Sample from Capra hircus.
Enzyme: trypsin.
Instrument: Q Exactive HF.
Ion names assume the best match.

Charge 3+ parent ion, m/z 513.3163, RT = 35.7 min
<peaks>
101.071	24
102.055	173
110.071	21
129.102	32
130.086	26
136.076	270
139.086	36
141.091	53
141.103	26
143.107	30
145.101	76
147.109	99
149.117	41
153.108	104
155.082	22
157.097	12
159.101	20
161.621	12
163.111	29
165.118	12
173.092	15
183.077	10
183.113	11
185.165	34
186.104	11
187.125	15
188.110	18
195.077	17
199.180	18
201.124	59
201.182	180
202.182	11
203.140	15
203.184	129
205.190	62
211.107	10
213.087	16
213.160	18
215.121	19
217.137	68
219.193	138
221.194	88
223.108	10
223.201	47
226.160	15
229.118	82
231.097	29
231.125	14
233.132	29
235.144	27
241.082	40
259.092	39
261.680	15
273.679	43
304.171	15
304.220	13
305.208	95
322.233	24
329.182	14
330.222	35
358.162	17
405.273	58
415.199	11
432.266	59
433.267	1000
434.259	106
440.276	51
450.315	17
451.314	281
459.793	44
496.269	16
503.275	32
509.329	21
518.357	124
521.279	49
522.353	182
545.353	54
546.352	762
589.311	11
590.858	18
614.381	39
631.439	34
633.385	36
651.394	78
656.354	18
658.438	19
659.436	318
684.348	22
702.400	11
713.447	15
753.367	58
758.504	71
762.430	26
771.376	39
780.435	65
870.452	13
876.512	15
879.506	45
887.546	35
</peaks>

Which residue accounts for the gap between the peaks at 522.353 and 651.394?
The gap comes to 129.041. The residue that fits is glutamate (E), residue mass 129.043.

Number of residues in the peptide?
Length: 8 residues.

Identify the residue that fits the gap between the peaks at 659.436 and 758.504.
The gap is 99.068, which matches valine (V), residue mass 99.068.

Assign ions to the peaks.
451.314 is y1 | 226.160 is y1^2+ | 522.353 is y2 | 261.680 is y2^2+ | 651.394 is y3 | 780.435 is y4 | 879.506 is y5 | 433.267 is b1 | 546.352 is b2 | 659.436 is b3 | 758.504 is b4 | 887.546 is b5 | 633.385 is y3-18 | 762.430 is y4-18 | 405.273 is a1 | 518.357 is a2 | 631.439 is a3 | 185.165 is int. IV-28 | 201.124 is int. VE-28 | 211.107 is int. VE-18 | 213.160 is int. IV | 229.118 is int. VE | 231.097 is int. EE-28 | 241.082 is int. EE-18 | 259.092 is int. EE | 101.071 is immonium Q | 102.055 is immonium E | 305.208 is intact tag

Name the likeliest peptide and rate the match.
(itraq8)-QIIVEEAK(itraq8) (confidence 0.99)

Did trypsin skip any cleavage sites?
Missed sites: 0.

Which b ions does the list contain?
b1, b2, b3, b4 and b5.